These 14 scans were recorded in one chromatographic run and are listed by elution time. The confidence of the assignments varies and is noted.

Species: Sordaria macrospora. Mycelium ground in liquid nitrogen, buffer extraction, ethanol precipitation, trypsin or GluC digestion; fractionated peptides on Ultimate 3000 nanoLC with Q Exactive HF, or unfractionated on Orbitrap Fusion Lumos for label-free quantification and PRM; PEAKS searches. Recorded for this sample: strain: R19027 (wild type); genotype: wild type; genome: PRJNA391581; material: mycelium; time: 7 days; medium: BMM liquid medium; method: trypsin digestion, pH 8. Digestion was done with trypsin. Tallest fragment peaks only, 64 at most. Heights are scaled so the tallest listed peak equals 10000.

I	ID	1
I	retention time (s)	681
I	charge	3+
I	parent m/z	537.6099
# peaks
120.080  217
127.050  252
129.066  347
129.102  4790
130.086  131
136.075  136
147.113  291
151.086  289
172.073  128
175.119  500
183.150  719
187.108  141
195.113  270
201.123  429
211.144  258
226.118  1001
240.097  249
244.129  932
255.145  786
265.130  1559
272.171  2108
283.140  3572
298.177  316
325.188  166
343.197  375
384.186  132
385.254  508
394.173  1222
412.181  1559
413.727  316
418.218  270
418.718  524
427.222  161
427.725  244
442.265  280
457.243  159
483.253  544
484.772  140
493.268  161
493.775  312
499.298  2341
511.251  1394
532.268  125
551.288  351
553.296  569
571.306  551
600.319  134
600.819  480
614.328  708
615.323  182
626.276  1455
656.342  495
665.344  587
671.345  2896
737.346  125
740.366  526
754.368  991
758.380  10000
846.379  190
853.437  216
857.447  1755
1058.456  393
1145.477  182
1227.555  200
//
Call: no peptide assigned

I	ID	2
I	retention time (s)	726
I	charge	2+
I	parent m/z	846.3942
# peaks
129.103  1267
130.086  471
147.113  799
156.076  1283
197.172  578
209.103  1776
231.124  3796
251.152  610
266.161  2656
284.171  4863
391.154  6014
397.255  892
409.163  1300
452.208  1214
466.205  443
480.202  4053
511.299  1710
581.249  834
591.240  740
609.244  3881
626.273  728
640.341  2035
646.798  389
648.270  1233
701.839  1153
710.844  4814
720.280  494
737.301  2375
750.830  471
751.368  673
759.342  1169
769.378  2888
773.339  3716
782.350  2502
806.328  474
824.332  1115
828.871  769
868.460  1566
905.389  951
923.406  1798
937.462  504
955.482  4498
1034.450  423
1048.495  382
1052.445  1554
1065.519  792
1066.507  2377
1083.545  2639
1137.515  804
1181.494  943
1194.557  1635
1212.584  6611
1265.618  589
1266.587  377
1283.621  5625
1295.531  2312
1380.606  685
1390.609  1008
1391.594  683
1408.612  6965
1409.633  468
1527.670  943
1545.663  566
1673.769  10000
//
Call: C[Pyro-carbamidomethyl]KHAEQSVEENLHK
Confidence: 75%
Labelled peaks:
147.113 y1
284.171 y2
397.255 y3
511.299 y4
640.341 y5
769.378 y6
955.482 y8
1083.545 y9
1212.584 y10
1283.621 y11
710.844 y12++
409.163 b3
480.202 b4
609.244 b5
737.301 b6
824.332 b7
923.406 b8
1052.445 b9
1181.494 b10
1295.531 b11
648.270 b11++
1408.612 b12
1545.663 b13
773.339 b13++
129.103 y1-H2O
130.086 y1-NH3
266.161 y2-H2O
751.368 y6-H2O
1066.507 y9-NH3
1265.618 y11-H2O
1266.587 y11-NH3
701.839 y12-H2O++
391.154 b3-H2O
720.280 b6-NH3
806.328 b7-H2O
905.389 b8-H2O
1390.609 b12-H2O
1391.594 b12-NH3
1527.670 b13-H2O
452.208 a4
581.249 a5
209.103 internal HA
251.152 internal LH
466.205 internal HAEQ

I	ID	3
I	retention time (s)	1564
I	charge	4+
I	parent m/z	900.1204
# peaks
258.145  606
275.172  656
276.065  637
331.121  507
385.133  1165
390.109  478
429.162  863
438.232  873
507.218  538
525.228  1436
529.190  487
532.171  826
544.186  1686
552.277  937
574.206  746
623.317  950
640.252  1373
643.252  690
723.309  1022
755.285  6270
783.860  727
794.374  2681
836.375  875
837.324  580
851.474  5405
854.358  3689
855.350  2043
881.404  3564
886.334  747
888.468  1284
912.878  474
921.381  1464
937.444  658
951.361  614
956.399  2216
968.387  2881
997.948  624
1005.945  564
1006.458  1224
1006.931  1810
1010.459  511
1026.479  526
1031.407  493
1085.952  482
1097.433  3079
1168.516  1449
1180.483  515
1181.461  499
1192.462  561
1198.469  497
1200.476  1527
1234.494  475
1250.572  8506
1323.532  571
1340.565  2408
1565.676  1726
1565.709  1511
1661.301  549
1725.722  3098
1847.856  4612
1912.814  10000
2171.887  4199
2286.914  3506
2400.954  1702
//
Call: PNPSEDDVNETNDC[Carbamidomethyl]VADC[Carbamidomethyl]PKGDGTESGNANYQK
Confidence: 99%
Precursor error: -0.4 ppm | Cleavages seen: 21 of 32 | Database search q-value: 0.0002
Labelled peaks:
275.172 y2
438.232 y3
552.277 y4
623.317 y5
794.374 y7
881.404 y8
1010.459 y9
1168.516 y11
1340.565 y13
1565.709 y15
1725.722 y16
956.399 y18++
1005.945 y19++
1085.952 y20++
1200.476 y22++
525.228 b5
640.252 b6
755.285 b7
854.358 b8
968.387 b9
1097.433 b10
1198.469 b11
258.145 y2-NH3
1323.532 y13-NH3
507.218 b5-H2O
837.324 b8-NH3
951.361 b9-NH3
1180.483 b11-H2O
1181.461 b11-NH3
276.065 internal DC[Carbamidomethyl]
331.121 internal TND
429.162 internal PSED
544.186 internal PSEDD
643.252 internal PSEDDV

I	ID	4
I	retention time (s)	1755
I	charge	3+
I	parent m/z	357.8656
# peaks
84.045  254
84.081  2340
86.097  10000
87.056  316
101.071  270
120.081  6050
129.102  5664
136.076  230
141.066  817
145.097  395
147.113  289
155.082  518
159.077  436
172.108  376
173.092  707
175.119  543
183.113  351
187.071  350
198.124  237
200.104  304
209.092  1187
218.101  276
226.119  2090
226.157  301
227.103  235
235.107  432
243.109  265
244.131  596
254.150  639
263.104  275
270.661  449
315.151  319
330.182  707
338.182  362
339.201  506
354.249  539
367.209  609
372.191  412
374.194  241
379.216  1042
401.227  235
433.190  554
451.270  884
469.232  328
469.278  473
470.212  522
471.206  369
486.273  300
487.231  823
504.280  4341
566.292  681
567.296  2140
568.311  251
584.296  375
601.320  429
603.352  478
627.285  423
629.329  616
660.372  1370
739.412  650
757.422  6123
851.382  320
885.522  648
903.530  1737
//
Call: ADKPGVFD[Dehydrated]LK
Confidence: 80%
Other contenders: ADKPGVFLD[Dehydrated]K (prob. 10%)
The order of two neighbouring residues is in doubt.
Labelled peaks (top candidate):
147.113 y1
504.280 y4
603.352 y5
660.372 y6
757.422 y7
379.216 y7++
885.522 y8
187.071 b2
469.232 b5
568.311 b6
129.102 y1-H2O
339.201 y3-H2O
486.273 y4-H2O
244.131 y4-NH3++
739.412 y7-H2O
226.119 b5-H2O++
159.077 a2
155.082 internal PG
226.157 internal KP
254.150 internal PGV
84.081 imm K-NH3
86.097 imm L/I
120.081 imm F

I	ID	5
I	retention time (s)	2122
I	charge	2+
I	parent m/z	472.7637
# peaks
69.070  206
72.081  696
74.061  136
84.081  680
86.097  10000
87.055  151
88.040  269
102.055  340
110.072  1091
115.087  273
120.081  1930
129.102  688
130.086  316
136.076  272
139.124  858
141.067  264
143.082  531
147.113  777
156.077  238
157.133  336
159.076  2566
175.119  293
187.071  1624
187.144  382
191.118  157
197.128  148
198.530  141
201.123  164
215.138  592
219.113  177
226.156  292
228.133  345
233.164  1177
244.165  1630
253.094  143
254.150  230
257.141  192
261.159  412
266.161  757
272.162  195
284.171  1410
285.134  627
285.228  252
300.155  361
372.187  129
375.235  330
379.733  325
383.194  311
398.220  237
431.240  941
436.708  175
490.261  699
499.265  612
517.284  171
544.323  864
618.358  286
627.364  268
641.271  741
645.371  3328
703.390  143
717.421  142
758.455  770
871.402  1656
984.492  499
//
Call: DAITLFHK
Confidence: 99%
Precursor error: +0.1 ppm | Cleavages seen: 6 of 7 | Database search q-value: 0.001
Labelled peaks:
147.113 y1
284.171 y2
431.240 y3
544.323 y4
645.371 y5
758.455 y6
379.733 y6++
187.071 b2
300.155 b3
129.102 y1-H2O
130.086 y1-NH3
266.161 y2-H2O
627.364 y5-H2O
383.194 b4-H2O
88.040 a1
159.076 a2
272.162 a3
187.144 internal IT-CO
197.128 internal IT-H2O
215.138 internal IT
233.164 internal LF-CO
257.141 internal FH-CO
261.159 internal LF
285.134 internal FH
398.220 internal LFH
499.265 internal TLFH
74.061 imm T
84.081 imm K-NH3
86.097 imm L/I
110.072 imm H
120.081 imm F

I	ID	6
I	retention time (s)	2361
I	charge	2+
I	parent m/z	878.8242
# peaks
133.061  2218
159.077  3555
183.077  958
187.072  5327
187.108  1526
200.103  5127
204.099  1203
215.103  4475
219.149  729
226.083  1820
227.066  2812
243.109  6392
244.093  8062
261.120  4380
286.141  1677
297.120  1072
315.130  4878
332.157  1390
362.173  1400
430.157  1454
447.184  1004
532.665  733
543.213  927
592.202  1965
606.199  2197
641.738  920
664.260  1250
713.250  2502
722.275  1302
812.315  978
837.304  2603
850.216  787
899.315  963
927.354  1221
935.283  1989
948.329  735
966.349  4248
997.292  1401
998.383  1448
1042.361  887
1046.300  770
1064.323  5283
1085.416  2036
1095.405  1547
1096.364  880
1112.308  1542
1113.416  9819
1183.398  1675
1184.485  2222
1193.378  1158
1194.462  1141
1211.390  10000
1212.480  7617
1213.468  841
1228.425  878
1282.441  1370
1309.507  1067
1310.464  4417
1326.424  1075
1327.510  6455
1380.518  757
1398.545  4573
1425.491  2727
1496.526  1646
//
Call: VDADDS[Phospho]HDEFVDAQN
Confidence: 95%
Precursor error: +4.4 ppm | Cleavages seen: 9 of 14 | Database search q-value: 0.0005
Labelled peaks:
133.061 y1
261.120 y2
332.157 y3
447.184 y4
215.103 b2
286.141 b3
935.283 b8
1064.323 b9
532.665 b9++
1211.390 b10
606.199 b10++
1310.464 b11
1425.491 b12
713.250 b12++
1496.526 b13
243.109 y2-H2O
244.093 y2-NH3
315.130 y3-NH3
430.157 y4-NH3
722.275 b7-H3PO4
837.304 b8-H3PO4
966.349 b9-H3PO4
1113.416 b10-H3PO4
1193.378 b10-H2O
1212.480 b11-H3PO4
1327.510 b12-H3PO4
664.260 b12-H3PO4++
1398.545 b13-H3PO4
187.108 a2
1183.398 a10
159.077 internal DA-CO
187.072 internal DA
200.103 internal AQ
362.173 internal FVD

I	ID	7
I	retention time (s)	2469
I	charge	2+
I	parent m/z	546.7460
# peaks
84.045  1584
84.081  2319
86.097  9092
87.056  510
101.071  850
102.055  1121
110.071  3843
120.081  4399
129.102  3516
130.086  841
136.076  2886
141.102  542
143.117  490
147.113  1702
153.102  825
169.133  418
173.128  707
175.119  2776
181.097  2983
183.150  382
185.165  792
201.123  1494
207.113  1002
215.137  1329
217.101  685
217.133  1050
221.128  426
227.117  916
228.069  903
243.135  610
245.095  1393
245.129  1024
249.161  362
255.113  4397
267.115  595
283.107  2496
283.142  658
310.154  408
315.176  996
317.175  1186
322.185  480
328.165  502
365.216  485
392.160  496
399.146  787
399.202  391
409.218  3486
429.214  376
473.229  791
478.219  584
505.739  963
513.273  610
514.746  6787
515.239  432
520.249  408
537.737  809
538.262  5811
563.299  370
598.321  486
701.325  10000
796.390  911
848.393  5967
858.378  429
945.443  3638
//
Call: M[Oxidation]PFYESFR
Confidence: 99%
Precursor error: +2.6 ppm | Cleavages seen: 7 of 7 | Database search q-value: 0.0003
Labelled peaks:
175.119 y1
322.185 y2
409.218 y3
538.262 y4
701.325 y5
848.393 y6
945.443 y7
473.229 y7++
245.095 b2
392.160 b3
520.249 y4-H2O
181.097 b2-CH4SO
328.165 b3-CH4SO
217.101 a2
514.746 prec-CH4SO++
537.737 prec-H2O++
84.045 imm E-H2O
102.055 imm E
120.081 imm F
136.076 imm Y

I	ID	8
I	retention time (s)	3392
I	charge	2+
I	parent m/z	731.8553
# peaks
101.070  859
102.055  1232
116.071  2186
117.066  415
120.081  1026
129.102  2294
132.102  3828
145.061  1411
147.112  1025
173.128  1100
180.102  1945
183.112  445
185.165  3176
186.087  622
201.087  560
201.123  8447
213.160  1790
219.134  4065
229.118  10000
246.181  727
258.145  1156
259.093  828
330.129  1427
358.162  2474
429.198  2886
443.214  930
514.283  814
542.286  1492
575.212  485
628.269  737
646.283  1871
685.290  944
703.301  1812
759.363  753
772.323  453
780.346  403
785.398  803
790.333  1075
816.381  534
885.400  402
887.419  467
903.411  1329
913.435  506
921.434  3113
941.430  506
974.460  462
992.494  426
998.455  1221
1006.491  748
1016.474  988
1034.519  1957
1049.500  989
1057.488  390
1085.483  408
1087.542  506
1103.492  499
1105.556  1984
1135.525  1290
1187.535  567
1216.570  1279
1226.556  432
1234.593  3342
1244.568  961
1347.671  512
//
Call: VEEALKDFN[Ammonia-loss]ASGSL
Confidence: 70%
Labelled peaks:
132.102 y1
219.134 y2
921.434 y9
1034.519 y10
1105.556 y11
1234.593 y12
229.118 b2
358.162 b3
429.198 b4
542.286 b5
785.398 b7
1244.568 b12
258.145 y3-H2O
903.411 y9-H2O
1087.542 y11-H2O
1216.570 y12-H2O
1226.556 b12-H2O
201.123 a2
117.066 internal SG-CO
145.061 internal SG
201.087 internal EA
259.093 internal EE
330.129 internal EEA
443.214 internal EEAL
102.055 imm E
120.081 imm F

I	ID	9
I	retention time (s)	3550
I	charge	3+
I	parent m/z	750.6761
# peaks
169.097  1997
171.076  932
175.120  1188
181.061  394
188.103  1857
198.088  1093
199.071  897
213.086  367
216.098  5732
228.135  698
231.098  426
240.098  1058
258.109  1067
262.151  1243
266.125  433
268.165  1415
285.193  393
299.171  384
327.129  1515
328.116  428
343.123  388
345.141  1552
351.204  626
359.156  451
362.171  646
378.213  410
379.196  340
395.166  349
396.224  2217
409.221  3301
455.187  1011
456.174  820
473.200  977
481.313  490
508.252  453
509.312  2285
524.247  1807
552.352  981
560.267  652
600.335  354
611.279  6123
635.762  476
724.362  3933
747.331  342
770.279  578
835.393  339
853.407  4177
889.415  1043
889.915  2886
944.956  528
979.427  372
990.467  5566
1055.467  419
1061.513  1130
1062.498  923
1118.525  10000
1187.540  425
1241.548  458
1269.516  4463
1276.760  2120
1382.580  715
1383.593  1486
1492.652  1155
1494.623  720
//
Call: NTEQPAVQLC[Trioxidation]GAHELSDFSR
Confidence: 90%
Precursor error: +2.0 ppm | Cleavages seen: 13 of 19 | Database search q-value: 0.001
Labelled peaks:
175.120 y1
262.151 y2
409.221 y3
524.247 y4
611.279 y5
724.362 y6
853.407 y7
990.467 y8
1118.525 y10
1269.516 y11
889.415 y16++
216.098 b2
345.141 b3
473.200 b4
835.393 y7-H2O
1492.652 y13-H2O
198.088 b2-H2O
199.071 b2-NH3
327.129 b3-H2O
328.116 b3-NH3
455.187 b4-H2O
456.174 b4-NH3
188.103 a2
169.097 internal PA
213.086 internal TE-H2O
228.135 internal VQ
231.098 internal TE
240.098 internal EQ-H2O
258.109 internal EQ
266.125 internal GAH
268.165 internal PAV
299.171 internal AVQ
359.156 internal TEQ
395.166 internal GAHE
396.224 internal QPAV
509.312 internal PAVQL

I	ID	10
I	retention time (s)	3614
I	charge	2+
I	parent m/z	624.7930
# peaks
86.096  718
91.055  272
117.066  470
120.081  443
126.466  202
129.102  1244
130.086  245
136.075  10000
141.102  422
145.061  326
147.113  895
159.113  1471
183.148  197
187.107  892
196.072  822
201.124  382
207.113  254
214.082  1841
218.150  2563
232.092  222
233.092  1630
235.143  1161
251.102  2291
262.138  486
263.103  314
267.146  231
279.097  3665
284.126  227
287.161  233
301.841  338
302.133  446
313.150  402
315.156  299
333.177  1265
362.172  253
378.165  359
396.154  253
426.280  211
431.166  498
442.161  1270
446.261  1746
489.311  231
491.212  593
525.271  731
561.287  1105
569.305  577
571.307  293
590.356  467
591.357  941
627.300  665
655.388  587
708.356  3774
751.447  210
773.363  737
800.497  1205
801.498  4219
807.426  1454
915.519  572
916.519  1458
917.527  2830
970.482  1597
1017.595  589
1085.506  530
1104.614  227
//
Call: YDYVFDLN[Deamidated]AK
Confidence: 99%
Precursor error: +0.3 ppm | Cleavages seen: 9 of 9 | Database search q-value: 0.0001
Labelled peaks:
147.113 y1
218.150 y2
333.177 y3
446.261 y4
561.287 y5
708.356 y6
807.426 y7
970.482 y8
1085.506 y9
279.097 b2
442.161 b3
129.102 y1-H2O
130.086 y1-NH3
201.124 y2-NH3
251.102 a2
263.103 internal FD
362.172 internal VFD
378.165 internal DYV
491.212 internal FDLN[Deamidated]
86.096 imm L/I
120.081 imm F
136.075 imm Y

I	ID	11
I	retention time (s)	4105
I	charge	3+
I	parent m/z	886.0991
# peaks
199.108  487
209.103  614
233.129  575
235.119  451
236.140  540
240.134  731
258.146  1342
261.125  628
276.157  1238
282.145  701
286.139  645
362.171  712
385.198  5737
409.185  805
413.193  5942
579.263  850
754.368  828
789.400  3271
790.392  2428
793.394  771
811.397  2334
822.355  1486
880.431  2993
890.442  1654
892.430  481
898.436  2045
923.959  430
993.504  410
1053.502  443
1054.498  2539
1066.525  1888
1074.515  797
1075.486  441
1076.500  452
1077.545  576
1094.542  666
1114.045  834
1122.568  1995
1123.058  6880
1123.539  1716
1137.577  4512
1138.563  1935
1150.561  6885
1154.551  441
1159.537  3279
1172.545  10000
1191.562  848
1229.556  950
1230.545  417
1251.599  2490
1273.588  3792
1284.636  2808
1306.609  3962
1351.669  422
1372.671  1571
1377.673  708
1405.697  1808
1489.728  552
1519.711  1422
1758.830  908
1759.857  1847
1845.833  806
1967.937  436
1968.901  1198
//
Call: unknown

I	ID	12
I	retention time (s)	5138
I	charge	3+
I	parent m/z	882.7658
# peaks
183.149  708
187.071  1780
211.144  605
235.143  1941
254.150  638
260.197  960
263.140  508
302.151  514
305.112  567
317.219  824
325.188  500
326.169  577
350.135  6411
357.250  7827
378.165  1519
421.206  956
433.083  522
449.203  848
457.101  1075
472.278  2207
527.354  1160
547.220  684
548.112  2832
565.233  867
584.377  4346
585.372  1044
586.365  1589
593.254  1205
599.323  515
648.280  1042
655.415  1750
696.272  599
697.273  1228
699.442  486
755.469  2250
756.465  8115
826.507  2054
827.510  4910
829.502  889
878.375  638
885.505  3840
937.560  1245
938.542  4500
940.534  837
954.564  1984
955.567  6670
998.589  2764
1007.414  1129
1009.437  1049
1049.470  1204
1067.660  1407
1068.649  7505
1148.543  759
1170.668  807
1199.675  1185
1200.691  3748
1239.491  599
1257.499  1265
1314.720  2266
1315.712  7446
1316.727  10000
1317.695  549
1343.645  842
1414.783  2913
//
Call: KDC[Carbamidomethyl]MLTEEYSFATALETAGPLGIK selected as M+1
Confidence: 99%
Cleavages seen: 12 of 23 | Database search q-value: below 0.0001
Labelled peaks:
260.197 y2
317.219 y3
527.354 y5
584.377 y6
655.415 y7
756.465 y8
885.505 y9
998.589 y10
1170.668 y12
648.280 b5
878.375 b7
1007.414 b8
325.188 internal GPLG

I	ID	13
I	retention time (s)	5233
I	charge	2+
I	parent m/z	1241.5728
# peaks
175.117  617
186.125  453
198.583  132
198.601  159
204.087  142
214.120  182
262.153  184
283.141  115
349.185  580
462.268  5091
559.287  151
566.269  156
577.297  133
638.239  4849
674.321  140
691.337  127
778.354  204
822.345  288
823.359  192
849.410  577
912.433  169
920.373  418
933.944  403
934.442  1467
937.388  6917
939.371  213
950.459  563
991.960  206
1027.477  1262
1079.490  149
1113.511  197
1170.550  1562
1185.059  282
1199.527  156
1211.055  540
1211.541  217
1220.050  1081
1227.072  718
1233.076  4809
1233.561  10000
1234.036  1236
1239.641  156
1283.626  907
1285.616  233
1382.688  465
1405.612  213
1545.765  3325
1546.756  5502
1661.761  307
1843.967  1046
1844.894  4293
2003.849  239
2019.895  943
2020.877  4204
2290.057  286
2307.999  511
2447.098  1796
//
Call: NVSEADALDYVLGYTASNDISSR with a sodium ion in place of a proton (+21.982 Da) (unlocalised)
Confidence: 90%
Labelled peaks:
175.117 y1
262.153 y2
349.185 y3
462.268 y4
577.297 y5
691.337 y6
778.354 y7
849.410 y8
950.459 y9
1113.511 y10
1170.550 y11
1283.626 y12
1382.688 y13
1545.765 y14
1844.894 y17
214.120 b2
638.239 b6
822.345 b8
937.388 b9
1199.527 b11
2020.877 b19
2307.999 b22
559.287 y5-H2O
674.321 y6-NH3
283.141 b3-H2O
920.373 b9-NH3
2003.849 b19-NH3
2290.057 b22-H2O
186.125 a2
1233.076 prec-NH3++
1546.756 y14 isotope

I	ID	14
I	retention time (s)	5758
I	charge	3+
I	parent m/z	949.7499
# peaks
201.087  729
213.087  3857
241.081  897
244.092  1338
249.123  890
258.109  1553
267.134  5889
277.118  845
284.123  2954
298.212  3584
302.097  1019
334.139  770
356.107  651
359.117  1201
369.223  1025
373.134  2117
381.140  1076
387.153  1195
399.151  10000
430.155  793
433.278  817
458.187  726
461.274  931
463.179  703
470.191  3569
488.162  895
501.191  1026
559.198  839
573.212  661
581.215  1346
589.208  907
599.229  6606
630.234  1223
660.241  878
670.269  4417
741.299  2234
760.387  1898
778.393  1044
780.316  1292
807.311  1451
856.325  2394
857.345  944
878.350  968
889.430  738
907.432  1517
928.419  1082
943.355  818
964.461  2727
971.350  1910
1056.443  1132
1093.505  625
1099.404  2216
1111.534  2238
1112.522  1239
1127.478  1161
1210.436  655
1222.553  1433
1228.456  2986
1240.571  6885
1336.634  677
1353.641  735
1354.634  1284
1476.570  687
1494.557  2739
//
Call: AILYSTEEGFEIPDADAEAADDQETF
Confidence: 90%
Precursor error: -0.5 ppm | Cleavages seen: 9 of 25 | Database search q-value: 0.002
Labelled peaks:
267.134 y2
1494.557 y14
298.212 b3
461.274 b4
778.393 b7
907.432 b8
964.461 b9
1111.534 b10
1240.571 b11
1353.641 b12
249.123 y2-H2O
807.311 y7-H2O
878.350 y8-H2O
1476.570 y14-H2O
760.387 b7-H2O
889.430 b8-H2O
1093.505 b10-H2O
1222.553 b11-H2O
433.278 a4
258.109 internal ADA
284.123 internal PDA
302.097 internal DAD
334.139 internal EGF
359.117 internal DDQ
373.134 internal DQE
387.153 internal ADAE
399.151 internal PDAD
430.155 internal ADDQ
463.179 internal EEGF
488.162 internal DDQE
599.229 internal PDADAE